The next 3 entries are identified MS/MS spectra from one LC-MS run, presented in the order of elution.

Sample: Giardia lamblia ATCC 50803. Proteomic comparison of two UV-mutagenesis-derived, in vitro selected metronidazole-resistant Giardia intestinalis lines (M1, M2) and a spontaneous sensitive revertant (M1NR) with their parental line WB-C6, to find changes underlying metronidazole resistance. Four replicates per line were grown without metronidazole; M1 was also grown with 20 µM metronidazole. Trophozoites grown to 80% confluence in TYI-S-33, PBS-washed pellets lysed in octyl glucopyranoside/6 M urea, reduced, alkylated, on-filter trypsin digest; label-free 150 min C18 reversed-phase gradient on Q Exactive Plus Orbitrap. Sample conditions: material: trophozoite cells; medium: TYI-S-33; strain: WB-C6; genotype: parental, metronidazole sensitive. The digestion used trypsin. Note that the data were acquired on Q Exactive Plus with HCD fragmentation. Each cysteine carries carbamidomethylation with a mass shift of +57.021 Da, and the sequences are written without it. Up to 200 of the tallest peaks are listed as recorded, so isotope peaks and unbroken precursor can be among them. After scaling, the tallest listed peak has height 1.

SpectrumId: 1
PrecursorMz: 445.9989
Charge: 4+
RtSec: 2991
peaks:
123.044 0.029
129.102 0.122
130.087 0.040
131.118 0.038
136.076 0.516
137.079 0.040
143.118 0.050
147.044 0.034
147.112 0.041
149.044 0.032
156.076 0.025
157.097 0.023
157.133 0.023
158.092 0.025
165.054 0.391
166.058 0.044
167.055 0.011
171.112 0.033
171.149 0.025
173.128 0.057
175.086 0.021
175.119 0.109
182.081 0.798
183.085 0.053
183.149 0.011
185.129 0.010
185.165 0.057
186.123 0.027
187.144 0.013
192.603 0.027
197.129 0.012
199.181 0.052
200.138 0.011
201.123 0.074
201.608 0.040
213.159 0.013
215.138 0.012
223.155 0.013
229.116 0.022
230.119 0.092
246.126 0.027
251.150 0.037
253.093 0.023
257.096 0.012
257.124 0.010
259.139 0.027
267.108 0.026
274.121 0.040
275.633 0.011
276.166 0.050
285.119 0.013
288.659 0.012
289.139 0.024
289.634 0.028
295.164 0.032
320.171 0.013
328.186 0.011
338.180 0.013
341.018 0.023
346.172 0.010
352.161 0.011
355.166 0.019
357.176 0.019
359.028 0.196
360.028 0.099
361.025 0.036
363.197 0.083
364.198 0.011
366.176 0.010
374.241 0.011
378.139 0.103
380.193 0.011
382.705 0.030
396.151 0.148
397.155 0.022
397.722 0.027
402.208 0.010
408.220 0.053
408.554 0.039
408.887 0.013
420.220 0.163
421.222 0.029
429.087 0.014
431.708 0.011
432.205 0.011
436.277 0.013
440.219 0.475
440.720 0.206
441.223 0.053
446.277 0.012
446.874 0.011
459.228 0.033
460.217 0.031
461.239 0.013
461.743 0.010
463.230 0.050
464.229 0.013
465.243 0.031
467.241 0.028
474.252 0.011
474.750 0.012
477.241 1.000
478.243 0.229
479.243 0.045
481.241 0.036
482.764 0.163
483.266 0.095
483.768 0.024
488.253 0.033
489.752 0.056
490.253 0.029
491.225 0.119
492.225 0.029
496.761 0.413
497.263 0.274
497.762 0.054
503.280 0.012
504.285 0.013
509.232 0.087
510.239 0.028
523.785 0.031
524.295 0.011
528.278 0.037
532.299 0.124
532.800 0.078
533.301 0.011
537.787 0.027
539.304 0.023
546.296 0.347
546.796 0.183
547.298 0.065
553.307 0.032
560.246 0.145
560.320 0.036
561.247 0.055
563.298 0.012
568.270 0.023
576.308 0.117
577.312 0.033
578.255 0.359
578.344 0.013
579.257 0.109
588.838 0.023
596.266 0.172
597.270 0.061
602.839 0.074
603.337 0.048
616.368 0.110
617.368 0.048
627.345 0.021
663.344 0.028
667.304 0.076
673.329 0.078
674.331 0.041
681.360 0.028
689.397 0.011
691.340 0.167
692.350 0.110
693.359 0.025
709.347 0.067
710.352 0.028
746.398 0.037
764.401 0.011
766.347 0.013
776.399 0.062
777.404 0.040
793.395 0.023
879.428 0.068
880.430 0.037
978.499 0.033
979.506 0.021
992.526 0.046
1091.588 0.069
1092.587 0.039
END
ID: LGKNDVHDIVLVGGSTR selected as M+1
Certainty: 0.99
Share of listed intensity explained: 41% | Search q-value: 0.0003 | Protein match: Cytosolic heat shock protein 70 (GL50803_0088765, A8BCR6) | Observed mass: 1779.966 Da (M+1 peak)
Ion assignments:
m/z 477.241: y5
m/z 440.219: b8++
m/z 496.761: b9++
m/z 546.296: b10++
m/z 497.263: b9++ 13C
m/z 478.243: y5 13C
m/z 440.720: b8++ 13C
m/z 546.796: b10++ 13C
m/z 420.220: y4
m/z 576.308: y6
m/z 175.119: y1
m/z 230.119: y5-H2O++
m/z 363.197: y3
m/z 602.839: b11++
m/z 1091.588: b10
m/z 879.428: b8
m/z 547.298: b10++ 13C2
m/z 497.762: b9++ 13C2
m/z 441.223: b8++ 13C2
m/z 276.166: y2
m/z 143.118: a2
m/z 603.337: b11++ 13C
m/z 479.243: y5 13C2
m/z 201.608: y4-H2O++
m/z 1092.587: b10 13C
m/z 528.278: b5
m/z 746.398: b7-H2O
m/z 880.430: b8 13C
m/z 577.312: y6 13C
m/z 488.253: b9-NH3++
m/z 171.112: b2
m/z 459.228: y5-H2O
m/z 460.217: y5-NH3
m/z 465.243: int(VHDI)
m/z 382.705: b7++
m/z 421.222: y4 13C
m/z 537.787: b10-NH3++
m/z 259.139: y2-NH3
m/z 158.092: y1-NH3
m/z 627.345: b6
m/z 288.659: y6++
m/z 352.161: int(DVH)
m/z 764.401: b7
m/z 328.186: int(DIV)
m/z 431.708: b8-NH3++
m/z 432.205: b8-NH3++ 13C
m/z 689.397: y7
m/z 364.198: y3 13C
m/z 402.208: y4-H2O
m/z 366.176: int(HDI)
m/z 346.172: y3-NH3

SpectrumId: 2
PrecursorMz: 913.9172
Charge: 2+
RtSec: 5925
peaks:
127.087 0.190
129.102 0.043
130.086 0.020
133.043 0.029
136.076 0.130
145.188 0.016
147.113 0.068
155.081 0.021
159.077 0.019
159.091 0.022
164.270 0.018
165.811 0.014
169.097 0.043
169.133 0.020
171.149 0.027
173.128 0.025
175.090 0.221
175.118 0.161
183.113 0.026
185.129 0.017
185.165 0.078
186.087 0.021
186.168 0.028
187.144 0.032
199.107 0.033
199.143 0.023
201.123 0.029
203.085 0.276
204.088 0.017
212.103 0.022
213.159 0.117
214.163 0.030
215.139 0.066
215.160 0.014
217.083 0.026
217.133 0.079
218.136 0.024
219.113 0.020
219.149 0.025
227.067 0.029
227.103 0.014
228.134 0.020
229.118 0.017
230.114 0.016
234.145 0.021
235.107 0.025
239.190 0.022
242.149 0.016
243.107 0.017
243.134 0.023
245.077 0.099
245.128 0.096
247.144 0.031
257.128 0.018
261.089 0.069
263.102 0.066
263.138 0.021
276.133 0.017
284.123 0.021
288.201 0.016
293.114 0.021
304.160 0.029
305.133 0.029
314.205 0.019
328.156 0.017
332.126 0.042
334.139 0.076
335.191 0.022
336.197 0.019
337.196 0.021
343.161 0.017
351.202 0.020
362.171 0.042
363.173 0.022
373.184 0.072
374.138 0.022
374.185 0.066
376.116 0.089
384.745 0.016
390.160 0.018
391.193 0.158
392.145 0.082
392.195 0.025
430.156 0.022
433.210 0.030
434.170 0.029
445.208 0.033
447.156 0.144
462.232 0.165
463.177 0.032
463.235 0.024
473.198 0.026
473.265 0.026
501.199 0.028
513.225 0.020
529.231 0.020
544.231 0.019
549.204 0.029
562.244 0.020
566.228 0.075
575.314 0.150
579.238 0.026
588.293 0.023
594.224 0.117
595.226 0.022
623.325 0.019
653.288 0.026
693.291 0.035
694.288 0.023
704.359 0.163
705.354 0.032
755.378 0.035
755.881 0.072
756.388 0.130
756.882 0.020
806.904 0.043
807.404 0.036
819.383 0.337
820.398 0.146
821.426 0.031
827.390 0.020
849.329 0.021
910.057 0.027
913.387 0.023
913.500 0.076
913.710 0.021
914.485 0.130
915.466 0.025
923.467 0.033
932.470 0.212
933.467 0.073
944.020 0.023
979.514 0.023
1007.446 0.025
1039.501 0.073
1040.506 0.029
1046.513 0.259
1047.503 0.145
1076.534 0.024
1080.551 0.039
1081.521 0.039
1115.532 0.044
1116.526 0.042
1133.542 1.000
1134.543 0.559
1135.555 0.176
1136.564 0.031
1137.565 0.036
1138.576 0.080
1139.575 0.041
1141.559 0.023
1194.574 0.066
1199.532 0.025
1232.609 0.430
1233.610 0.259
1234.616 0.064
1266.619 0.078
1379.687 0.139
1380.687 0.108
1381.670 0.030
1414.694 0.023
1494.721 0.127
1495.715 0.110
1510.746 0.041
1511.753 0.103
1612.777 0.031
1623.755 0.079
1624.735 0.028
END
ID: AMEDFVSNIDELASER selected as M+1
Certainty: 0.99
Share of listed intensity explained: 61% | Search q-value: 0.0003 | Protein match: Ankyrin repeat protein 1 (GL50803_0017053, A8BNS7) | Observed mass: 1825.820 Da (M+1 peak)
Ion assignments:
m/z 1133.542: y10
m/z 1134.543: y10 13C
m/z 1232.609: y11
m/z 819.383: y7
m/z 203.085: b2
m/z 1233.610: y11 13C
m/z 1046.513: y9
m/z 175.090: a2
m/z 932.470: y8
m/z 1135.555: y10 13C2
m/z 462.232: y4
m/z 704.359: y6
m/z 175.118: y1
m/z 391.193: y3
m/z 575.314: y5
m/z 447.156: b4
m/z 1379.687: y12
m/z 1494.721: y13
m/z 594.224: b5
m/z 1495.715: y13 13C
m/z 1380.687: y12 13C
m/z 245.077: int(ED)
m/z 376.116: int(MED)
m/z 392.145: int(EDF)
m/z 1623.755: y14
m/z 566.228: a5
m/z 933.467: y8 13C
m/z 373.184: y3-H2O
m/z 261.089: int(ME)
m/z 263.102: int(DF)
m/z 215.139: int(EL-CO)
m/z 1234.616: y11 13C2
m/z 1115.532: y10-H2O
m/z 332.126: b3
m/z 362.171: int(DFV)
m/z 693.291: b6
m/z 445.208: y4-NH3
m/z 1136.564: y10 13C3
m/z 247.144: int(FV)
m/z 201.123: int(ID-CO)
m/z 304.160: y2
m/z 227.067: int(ED-H2O)
m/z 217.083: int(SE)
m/z 219.149: int(FV-CO)
m/z 1007.446: b9
m/z 235.107: int(DF-CO)
m/z 392.195: y3 13C
m/z 463.235: y4 13C
m/z 243.134: int(EL)
m/z 694.288: b6 13C
m/z 595.226: b5 13C
m/z 363.173: int(DFV) 13C
m/z 228.134: int(NI)
m/z 159.077: int(AS)
m/z 185.129: int(LA)
m/z 229.118: int(ID)
m/z 204.088: b2 13C
m/z 343.161: int(NID)

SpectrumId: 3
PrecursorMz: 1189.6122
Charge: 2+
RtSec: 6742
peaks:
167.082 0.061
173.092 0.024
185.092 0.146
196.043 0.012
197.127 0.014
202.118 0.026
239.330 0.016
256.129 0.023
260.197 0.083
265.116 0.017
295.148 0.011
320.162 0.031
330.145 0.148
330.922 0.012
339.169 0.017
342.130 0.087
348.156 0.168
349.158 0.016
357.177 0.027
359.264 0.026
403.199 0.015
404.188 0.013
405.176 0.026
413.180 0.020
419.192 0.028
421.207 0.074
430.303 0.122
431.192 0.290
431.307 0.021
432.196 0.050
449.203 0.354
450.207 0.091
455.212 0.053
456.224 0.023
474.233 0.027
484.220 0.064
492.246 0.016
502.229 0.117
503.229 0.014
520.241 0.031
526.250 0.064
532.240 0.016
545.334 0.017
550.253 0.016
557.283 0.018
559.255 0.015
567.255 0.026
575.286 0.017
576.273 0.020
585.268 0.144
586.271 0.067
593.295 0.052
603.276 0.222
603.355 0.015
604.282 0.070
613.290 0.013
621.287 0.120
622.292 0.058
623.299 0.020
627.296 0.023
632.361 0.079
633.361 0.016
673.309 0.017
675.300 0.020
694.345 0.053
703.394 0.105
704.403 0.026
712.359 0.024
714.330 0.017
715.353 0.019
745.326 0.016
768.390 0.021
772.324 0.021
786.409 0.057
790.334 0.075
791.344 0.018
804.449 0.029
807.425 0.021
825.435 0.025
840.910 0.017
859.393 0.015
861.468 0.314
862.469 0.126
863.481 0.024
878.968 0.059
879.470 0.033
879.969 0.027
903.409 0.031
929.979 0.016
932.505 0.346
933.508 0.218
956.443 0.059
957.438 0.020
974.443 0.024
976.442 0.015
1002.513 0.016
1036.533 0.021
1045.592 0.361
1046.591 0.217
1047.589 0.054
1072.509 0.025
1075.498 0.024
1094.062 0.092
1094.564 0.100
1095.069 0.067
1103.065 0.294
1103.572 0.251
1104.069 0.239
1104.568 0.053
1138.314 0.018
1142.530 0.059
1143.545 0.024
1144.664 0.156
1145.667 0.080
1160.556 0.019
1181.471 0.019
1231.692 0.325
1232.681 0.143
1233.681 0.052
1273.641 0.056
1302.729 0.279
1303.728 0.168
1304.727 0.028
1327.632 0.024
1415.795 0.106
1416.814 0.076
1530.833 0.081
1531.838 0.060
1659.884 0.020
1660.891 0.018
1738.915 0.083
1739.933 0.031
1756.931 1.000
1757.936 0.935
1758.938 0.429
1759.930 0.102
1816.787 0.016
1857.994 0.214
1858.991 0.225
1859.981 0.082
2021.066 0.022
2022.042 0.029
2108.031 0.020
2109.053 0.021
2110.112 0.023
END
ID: TAPSYTPEDLASVIAGTASDAVIK selected as M+1
Certainty: 0.99
Share of listed intensity explained: 81% | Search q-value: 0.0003 | Protein match: Uncharacterized protein (GL50803_009183, A8BEW2) | Observed mass: 2377.210 Da (M+1 peak)
Ion assignments:
m/z 1756.931: y18
m/z 1757.936: y18 13C
m/z 1758.938: y18 13C2
m/z 1045.592: y11
m/z 449.203: int(PSYT)
m/z 932.505: y10
m/z 1231.692: y13
m/z 861.468: y9
m/z 1103.065: y22++
m/z 1302.729: y14
m/z 1103.572: y22++ 13C
m/z 1104.069: y22++ 13C2
m/z 1858.991: y19 13C
m/z 603.276: b6-H2O
m/z 933.508: y10 13C
m/z 1046.591: y11 13C
m/z 1857.994: y19
m/z 348.156: int(PSY)
m/z 1303.728: y14 13C
m/z 1144.664: y12
m/z 330.145: int(PSY-H2O)
m/z 185.092: int(PS)
m/z 862.469: y9 13C
m/z 430.303: y4
m/z 621.287: b6
m/z 502.229: b5-H2O
m/z 1415.795: y15
m/z 703.394: y7
m/z 1759.930: y18 13C3
m/z 1094.564: y22-H2O++ 13C
m/z 1094.062: y22-H2O++
m/z 450.207: int(PSYT) 13C
m/z 342.130: int(PED)
m/z 260.197: y2
m/z 1738.915: y18-H2O
m/z 1859.981: y19 13C2
m/z 1530.833: y16
m/z 1145.667: y12 13C
m/z 632.361: y6
m/z 604.282: b6-H2O 13C
m/z 1095.069: y22-H2O++ 13C2
m/z 526.250: int(PEDLA)
m/z 167.082: int(PS-H2O)
m/z 1531.838: y16 13C
m/z 878.968: y18++
m/z 622.292: b6 13C
m/z 1047.589: y11 13C2
m/z 455.212: int(PEDL)
m/z 1104.568: y22++ 13C3
m/z 593.295: a6
m/z 879.470: y18++ 13C
m/z 520.241: b5
m/z 804.449: y8
m/z 1304.727: y14 13C2
m/z 419.192: int(APSY)
m/z 879.969: y18++ 13C2
m/z 357.177: b4
m/z 359.264: y3
m/z 704.403: y7 13C
m/z 1075.498: b10
m/z 173.092: b2
m/z 256.129: int(APS)
m/z 2021.066: y20
m/z 431.307: y4 13C
m/z 1659.884: y17
m/z 675.300: int(PSYTPE)
m/z 623.299: b6 13C2
m/z 1660.891: y17 13C
m/z 545.334: y5
m/z 339.169: b4-H2O
m/z 265.116: int(YT)
m/z 633.361: y6 13C
m/z 1002.513: y20-NH3++
m/z 349.158: int(PSY) 13C
m/z 492.246: a5
m/z 503.229: b5-H2O 13C